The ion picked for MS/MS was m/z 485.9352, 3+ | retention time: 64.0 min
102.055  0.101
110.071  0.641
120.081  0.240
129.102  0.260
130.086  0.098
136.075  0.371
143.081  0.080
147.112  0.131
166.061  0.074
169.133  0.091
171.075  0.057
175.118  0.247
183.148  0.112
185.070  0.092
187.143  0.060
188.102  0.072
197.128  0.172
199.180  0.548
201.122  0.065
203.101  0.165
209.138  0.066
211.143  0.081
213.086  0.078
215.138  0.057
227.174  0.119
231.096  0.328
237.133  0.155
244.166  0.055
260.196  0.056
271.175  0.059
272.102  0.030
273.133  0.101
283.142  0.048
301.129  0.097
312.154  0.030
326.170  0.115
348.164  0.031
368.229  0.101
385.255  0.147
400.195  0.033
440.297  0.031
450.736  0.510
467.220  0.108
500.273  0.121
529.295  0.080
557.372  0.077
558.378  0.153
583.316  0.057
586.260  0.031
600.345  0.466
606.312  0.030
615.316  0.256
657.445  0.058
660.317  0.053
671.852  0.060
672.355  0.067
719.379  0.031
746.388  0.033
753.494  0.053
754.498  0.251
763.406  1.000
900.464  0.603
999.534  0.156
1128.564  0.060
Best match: ILTEVHYNTPLR
Confidence in the match: 0.99
Modifications: none; Elemental formula: C66H106N18O19; Mass error: -3.0 ppm; Matched intensity: 75%; Bond coverage: 9 of 11; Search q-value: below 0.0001; Source protein: NADH dehydrogenase [ubiquinone] 1 alpha subcomplex subunit 11 (MEDL_8582, A0A8S3QDK7); Residues: 22-33
Ions assigned: [(102.06, "imm E"), (110.07, "imm H"), (136.08, "imm Y"), (175.12, "y1"), (183.15, "PL-28 internal"), (187.14, "LT-28 internal"), (197.13, "LT-18 internal"), (199.18, "a2"), (203.10, "TE-28 internal"), (209.14, "VH-28 internal"), (211.14, "PL internal"), (213.09, "TE-18 internal"), (215.14, "LT internal"), (227.17, "b2"), (231.10, "TE internal"), (237.13, "VH internal"), (271.18, "y2-17"), (273.13, "HY-28 internal"), (301.13, "HY internal"), (368.23, "y3-17"), (385.26, "y3"), (400.20, "VHY internal"), (450.74, "y7^2"), (467.22, "TEVH internal"), (500.27, "y8^2"), (583.32, "y5-17"), (600.35, "y5"), (606.31, "y10-18^2"), (615.32, "y10^2"), (671.85, "y11^2"), (672.36, "y11^2 isotope"), (746.39, "y6-17"), (763.41, "y6"), (900.46, "y7"), (999.53, "y8"), (1128.56, "y9")]

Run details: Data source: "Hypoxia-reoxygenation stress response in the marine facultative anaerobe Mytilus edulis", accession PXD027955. Sample origin: Mytilus edulis. Sample details: material: digestive gland mitochondria; extract: phosphoprotein enrichment; treatment: normoxic control. Digested with trypsin. Instrument for these spectra: Q Exactive.